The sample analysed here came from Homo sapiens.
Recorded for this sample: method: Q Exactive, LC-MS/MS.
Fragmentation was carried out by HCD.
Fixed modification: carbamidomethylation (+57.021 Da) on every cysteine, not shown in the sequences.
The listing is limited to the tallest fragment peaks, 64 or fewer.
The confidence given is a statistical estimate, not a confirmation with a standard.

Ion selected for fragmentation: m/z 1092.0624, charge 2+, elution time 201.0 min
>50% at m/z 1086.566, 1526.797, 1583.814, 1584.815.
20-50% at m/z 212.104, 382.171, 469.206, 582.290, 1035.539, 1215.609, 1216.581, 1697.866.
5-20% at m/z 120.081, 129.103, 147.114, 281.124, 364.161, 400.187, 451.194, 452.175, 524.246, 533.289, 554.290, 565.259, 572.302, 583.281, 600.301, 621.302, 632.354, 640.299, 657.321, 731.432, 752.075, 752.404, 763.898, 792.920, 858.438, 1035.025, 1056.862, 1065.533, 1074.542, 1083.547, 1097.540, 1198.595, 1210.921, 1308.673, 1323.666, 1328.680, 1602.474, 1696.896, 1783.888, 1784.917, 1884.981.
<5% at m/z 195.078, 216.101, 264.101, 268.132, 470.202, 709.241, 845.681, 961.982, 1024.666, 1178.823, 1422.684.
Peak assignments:
- y4, 533.29
- y5, 632.35
- y6, 731.43
- y9, 1086.57
- y10, 1215.61
- y11, 1328.68
- y13, 1526.80
- y13(2+), 763.90
- y14, 1583.81
- y15, 1696.90
- y17, 1884.98
- y19(2+), 1035.03
- b2, 212.10
- b4, 400.19
- b6, 600.30
- b7, 657.32
- b11, 1097.54
- b13, 1323.67
- y10-17, 1198.60
- b2-17, 195.08
- b3-18, 281.12
- b4-18, 382.17
- b5-18, 469.21
- b6-18, 582.29
- b6-17, 583.28
- b7-17, 640.30
- a6, 572.30
- precursor-17(2+), 1083.55
- y14 M+1, 1584.82
Putative peptide: NPSTSLGPTLEPEEVVNRLM 0.99
PTMs: none
Precursor error: +7.4 ppm
Intensity explained: 70%
Backbone bonds with an ion: 14 of 19
Species: Homo sapiens
Neutral mass: 2182.110 Da